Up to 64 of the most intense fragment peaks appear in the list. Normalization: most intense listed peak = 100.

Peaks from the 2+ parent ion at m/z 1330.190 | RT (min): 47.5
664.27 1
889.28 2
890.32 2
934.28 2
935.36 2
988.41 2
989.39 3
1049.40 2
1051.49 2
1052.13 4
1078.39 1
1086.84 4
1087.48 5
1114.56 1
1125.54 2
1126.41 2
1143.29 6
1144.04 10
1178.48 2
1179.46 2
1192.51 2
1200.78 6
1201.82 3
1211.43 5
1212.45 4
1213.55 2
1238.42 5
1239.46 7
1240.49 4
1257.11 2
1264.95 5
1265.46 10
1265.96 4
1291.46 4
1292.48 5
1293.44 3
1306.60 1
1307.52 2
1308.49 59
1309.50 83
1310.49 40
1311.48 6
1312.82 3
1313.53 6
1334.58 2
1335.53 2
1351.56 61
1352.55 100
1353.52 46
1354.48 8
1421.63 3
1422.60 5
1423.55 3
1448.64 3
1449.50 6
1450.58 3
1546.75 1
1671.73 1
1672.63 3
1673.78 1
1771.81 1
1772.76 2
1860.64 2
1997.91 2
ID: SGNTFRPEVHLLPPPSEELALNEL [confident, 99%]
Modified residues: none | Elemental formula: C119H187N31O38 | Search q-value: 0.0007 | Stretches of unproven order: S1-E8, V9-L11, P14-L24
Peak assignments: 889.28: b8, 890.32: b8 iso1, 1211.43: y11, 1212.45: y11 iso1, 1238.42: b11, 1291.46: y12-NH3, 1308.49: y12, 1351.56: b12, 1421.63: y13, 1448.64: b13

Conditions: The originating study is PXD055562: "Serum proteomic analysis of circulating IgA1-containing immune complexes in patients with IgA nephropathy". Species sampled: Homo sapiens. The peptides result from digestion with trypsin. The instrument in this experiment was LTQ Orbitrap Velos. Fragment masses are of low resolution, good to about 0.5 m/z.